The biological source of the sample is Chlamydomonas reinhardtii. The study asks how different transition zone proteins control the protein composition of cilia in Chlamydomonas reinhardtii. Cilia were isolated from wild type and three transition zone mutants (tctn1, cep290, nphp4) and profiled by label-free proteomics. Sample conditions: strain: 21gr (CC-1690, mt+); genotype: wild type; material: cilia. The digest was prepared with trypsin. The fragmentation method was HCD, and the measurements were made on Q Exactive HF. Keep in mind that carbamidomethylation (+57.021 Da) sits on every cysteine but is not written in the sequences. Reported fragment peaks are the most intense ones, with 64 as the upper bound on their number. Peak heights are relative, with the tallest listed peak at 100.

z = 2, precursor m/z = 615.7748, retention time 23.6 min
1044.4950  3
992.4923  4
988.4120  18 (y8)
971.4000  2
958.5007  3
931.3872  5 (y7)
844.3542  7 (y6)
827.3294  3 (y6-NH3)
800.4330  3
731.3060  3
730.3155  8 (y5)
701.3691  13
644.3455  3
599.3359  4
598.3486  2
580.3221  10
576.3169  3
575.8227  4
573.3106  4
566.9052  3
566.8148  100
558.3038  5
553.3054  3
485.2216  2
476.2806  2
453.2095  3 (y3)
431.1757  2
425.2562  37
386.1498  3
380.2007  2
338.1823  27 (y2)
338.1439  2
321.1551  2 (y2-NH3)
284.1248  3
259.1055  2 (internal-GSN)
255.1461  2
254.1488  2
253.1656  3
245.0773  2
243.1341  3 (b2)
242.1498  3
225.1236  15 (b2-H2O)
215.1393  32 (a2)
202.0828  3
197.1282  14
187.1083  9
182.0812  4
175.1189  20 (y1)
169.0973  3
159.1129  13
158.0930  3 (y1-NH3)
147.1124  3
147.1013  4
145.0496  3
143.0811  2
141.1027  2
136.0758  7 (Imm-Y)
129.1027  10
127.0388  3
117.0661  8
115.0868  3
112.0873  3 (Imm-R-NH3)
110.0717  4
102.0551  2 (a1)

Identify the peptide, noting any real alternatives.
- ELGSNYNDYR (99%)